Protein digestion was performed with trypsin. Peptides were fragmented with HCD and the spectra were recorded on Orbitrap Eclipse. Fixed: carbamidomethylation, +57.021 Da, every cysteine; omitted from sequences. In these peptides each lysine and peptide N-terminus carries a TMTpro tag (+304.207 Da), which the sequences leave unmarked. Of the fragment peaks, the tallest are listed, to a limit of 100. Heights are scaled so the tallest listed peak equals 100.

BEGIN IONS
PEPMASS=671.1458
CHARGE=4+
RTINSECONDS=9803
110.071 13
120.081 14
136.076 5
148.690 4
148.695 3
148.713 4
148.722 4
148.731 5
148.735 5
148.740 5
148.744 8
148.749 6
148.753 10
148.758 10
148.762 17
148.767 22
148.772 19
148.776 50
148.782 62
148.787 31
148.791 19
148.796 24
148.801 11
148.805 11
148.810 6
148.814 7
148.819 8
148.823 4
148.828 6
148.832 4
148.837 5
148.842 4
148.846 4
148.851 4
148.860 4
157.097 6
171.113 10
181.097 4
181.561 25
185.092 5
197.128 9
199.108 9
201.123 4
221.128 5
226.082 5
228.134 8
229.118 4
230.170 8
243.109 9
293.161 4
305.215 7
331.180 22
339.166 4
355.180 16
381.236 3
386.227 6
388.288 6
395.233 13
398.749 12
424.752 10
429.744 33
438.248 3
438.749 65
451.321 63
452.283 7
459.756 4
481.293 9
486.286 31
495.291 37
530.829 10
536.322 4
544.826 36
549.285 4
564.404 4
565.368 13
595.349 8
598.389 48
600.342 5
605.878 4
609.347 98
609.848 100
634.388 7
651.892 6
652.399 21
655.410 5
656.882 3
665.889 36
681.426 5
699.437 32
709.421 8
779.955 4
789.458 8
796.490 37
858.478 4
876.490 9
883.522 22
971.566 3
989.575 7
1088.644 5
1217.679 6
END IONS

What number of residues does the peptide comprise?
18 residues.

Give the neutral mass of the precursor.
Neutral mass = 4 × (m/z − 1.00728) = 2680.554 Da.

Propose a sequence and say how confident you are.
{"FLSHSLVELLNQISPTFK": 0.99}

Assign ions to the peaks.
- immonium H, 110.071
- immonium F, 120.081
- int. SP-CO, 157.097
- int. PT-CO, 171.113
- int. PT-H2O, 181.097
- int. SP, 185.092
- int. PT, 199.108
- int. LS, 201.123
- int. LN, 228.134
- int. VE, 229.118
- int. NQ, 243.109
- cleaved tag, 305.215
- b4-H2O++, 386.227
- b4++, 395.233
- y4++, 398.749
- b5-H2O++, 429.744
- b5++, 438.749
- y1, 451.321
- b1, 452.283
- b6-H2O++, 486.286
- b6++, 495.291
- b7++, 544.826
- b2, 565.368
- y2, 598.389
- b8-H2O++, 600.342
- b8++, 609.347
- b8++ isotope, 609.848
- b3-H2O, 634.388
- b3, 652.399
- b9-H2O++, 656.882
- b9++, 665.889
- y3-H2O, 681.426
- y3, 699.437
- b4, 789.458
- y4, 796.490
- b5-H2O, 858.478
- b5, 876.490
- y5, 883.522
- b6-H2O, 971.566
- b6, 989.575
- b7, 1088.644
- b8, 1217.679

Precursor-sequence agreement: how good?
Calculated m/z: 671.1435; error: +3.4 ppm.

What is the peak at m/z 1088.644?
You are looking at b7 at m/z 1088.644, which corresponds to the first 7 residues (FLSHSLV), charge 1+.

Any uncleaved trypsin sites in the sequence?
No, none.

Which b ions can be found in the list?
b1, b2, b3, b4, b5, b6, b7, b8 and b9.